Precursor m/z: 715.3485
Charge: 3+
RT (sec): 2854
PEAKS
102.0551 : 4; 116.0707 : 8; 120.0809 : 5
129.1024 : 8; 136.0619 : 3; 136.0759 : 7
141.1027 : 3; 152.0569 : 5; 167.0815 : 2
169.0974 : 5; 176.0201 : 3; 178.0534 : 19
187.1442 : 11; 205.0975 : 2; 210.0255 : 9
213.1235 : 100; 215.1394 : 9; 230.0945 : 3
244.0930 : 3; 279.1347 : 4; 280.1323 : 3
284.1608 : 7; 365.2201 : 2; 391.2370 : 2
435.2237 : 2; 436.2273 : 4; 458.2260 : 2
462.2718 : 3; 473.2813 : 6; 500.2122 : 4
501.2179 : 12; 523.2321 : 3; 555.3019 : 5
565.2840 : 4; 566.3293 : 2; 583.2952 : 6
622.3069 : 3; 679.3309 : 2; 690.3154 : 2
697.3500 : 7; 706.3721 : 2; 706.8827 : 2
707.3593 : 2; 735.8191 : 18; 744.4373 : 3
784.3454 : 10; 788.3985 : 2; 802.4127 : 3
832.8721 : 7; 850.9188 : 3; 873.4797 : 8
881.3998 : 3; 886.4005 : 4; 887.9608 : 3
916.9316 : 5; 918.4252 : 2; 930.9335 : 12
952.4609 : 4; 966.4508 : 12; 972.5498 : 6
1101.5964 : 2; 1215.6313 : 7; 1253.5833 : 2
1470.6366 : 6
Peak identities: 102.0551 (imm E), 116.0707 (y1), 141.1027 (int. AP-CO), 169.0974 (int. AP), 213.1235 (y2), 230.0945 (a2), 284.1608 (y3), 365.2201 (y4-H2O), 391.2370 (int. PPPV), 462.2718 (int. PPPVA), 735.8191 (b13^2), 784.3454 (b14^2), 832.8721 (b15^2), 881.3998 (b16^2), 930.9335 (b17^2), 966.4508 (b18^2), 1253.5833 (b11), 1470.6366 (b13)
Suggested sequence: C(+57.02)PPC(+57.02)TPERLAAC(+57.02)GPPPVAPP
Chance of being right: 90%
PTMs: carbamidomethylation on C1, carbamidomethylation on C4 and carbamidomethylation on C12
Molecular formula: C92H146N26O27S3
Theoretical neutral mass: 2143.0013 Da
Precursor mass error: +10.4 ppm
Explained intensity: 49%
Bond coverage: 8 of 19
Organism: Homo sapiens
Order not fixed by the main ion series: C1-A11, C12-G13

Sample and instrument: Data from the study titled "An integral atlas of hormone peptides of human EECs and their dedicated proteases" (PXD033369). Sampled organism(s): Homo sapiens. Lysates: urea lysis, methanol/chloroform peptide extraction; supernatants acidified. Reduction/alkylation, Oasis HLB SPE. Nano-LC C18 (Poroshell 50 cm), 95 min gradient, Orbitrap Exploris 480 DDA, stepped HCD. Sample conditions: genotype: PCSK1 and PCSK2 double knockout. Protein cleavage by trypsin. MS/MS acquired on Orbitrap Exploris 480.